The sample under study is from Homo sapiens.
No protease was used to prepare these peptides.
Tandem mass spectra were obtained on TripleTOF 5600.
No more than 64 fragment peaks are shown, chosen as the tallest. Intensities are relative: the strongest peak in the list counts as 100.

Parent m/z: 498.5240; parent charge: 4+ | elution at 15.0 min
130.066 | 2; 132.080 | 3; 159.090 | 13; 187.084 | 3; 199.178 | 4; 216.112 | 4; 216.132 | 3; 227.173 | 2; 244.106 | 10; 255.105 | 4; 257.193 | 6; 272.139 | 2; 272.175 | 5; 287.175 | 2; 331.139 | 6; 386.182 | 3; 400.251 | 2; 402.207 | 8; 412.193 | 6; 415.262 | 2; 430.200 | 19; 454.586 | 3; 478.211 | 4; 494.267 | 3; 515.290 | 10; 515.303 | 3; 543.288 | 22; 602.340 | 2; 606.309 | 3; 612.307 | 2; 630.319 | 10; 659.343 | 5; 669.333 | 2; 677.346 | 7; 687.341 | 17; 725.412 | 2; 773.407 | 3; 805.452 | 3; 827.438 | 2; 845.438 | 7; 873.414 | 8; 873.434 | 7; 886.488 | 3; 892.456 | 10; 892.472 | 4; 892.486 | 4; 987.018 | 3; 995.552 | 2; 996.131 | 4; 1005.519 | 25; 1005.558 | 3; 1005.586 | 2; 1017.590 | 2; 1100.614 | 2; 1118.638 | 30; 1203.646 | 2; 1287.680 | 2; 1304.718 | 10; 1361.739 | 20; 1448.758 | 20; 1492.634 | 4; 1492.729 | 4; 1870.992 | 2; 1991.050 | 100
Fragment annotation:
478.211 y4
606.309 y5 +K
677.346 y6 +A
892.472 y8 +SK
1005.558 y9 +L
1118.638 y10 +I
1304.718 y11 +W
1361.739 y12 +G
454.586 y12 3+
1448.758 y13 +S
272.139 b2 +DR
430.200 b4 +GT
543.288 b5 +L
630.319 b6 +S
687.341 b7 +G
873.414 b8 +W
1287.680 y11-NH3
255.105 b2-NH3
412.193 b4-H2O
612.307 b6-H2O
669.333 b7-H2O
402.207 a4
515.290 a5
659.343 a7
494.267 p-NH3 4+
1991.050 p
199.178 int IL-CO
216.112 int GW-CO
216.132 int SK
227.173 int IL
244.106 int GW
257.193 int KK
287.175 int SKA
331.139 int SGW
400.251 int LSKA
415.262 int SKAK
159.090 Imm-W
Best candidate: DRGTLSGWILSKAKKDDT
ID confidence: very strong, 99%
Runners-up: nothing close
Mods: none
Elemental formula: C86H143N25O29
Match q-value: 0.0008
Protein's organism: Homo sapiens
Observed mass: 1990.067 Da
Residues whose order the peaks leave open: D1-R2, G3-T4, S11-K12, K15-T18